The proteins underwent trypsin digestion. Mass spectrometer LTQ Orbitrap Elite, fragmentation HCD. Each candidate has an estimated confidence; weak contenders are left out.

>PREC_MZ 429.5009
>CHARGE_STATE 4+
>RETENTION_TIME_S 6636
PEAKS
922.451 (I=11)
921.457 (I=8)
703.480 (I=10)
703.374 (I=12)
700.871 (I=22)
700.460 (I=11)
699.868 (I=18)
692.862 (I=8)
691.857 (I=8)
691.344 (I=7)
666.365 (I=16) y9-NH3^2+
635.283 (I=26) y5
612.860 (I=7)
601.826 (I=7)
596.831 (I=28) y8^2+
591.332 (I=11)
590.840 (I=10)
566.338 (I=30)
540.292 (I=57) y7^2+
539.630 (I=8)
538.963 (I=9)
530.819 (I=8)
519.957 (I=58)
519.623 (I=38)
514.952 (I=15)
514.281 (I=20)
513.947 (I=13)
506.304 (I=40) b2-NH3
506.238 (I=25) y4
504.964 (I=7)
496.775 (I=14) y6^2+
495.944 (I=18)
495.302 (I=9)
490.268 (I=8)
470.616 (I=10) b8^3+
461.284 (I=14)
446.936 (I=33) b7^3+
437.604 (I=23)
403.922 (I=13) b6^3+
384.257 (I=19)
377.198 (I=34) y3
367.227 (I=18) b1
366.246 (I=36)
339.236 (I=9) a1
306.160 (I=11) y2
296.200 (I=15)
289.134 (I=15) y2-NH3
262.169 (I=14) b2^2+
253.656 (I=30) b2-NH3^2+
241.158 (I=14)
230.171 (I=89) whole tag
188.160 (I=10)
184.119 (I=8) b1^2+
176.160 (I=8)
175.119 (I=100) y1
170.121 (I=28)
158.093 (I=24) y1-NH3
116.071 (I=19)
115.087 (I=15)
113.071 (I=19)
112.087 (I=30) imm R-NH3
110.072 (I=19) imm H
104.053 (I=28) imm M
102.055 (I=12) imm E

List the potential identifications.
(+229.16)-HRISK(+229.16)EEAMR
How sure: 0.99
Lower-ranked matches: -

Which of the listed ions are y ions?
y1, y2, y3, y4, y5, y6, y7 and y8.

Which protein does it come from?
Large ribosomal subunit protein uL5 (Rpl11, Q9CXW4), residues 155 to 164.